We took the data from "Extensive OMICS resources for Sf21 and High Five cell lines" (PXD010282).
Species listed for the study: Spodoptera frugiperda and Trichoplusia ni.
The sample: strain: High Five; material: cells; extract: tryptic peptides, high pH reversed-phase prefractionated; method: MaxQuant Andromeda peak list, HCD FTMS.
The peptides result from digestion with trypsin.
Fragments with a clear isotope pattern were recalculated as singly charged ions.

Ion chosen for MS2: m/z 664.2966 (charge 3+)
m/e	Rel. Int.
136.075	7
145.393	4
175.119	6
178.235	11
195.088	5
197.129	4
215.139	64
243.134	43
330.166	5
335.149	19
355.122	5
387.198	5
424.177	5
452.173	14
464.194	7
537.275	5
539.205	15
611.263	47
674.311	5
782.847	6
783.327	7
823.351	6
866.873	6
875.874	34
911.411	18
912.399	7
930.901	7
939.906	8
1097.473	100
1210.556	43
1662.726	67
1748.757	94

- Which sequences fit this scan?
  LESPC(+57.02)GHIGESNVFEC(+57.02)R, probability 99%

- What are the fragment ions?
  175.12 is y1, 195.09 is internal-GH, 215.14 is a2, 243.13 is b2, 330.17 is b3, 335.15 is y2, 355.12 is internal-C(+57.02)GH, 452.17 is internal-PC(+57.02)GH, 464.19 is y3, 611.26 is y4, 674.31 is y11^2, 782.85 is y13^2, 911.41 is y7, 1097.47 is y9, 1210.56 is y10, 1748.76 is y15

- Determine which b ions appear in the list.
  b2 and b3.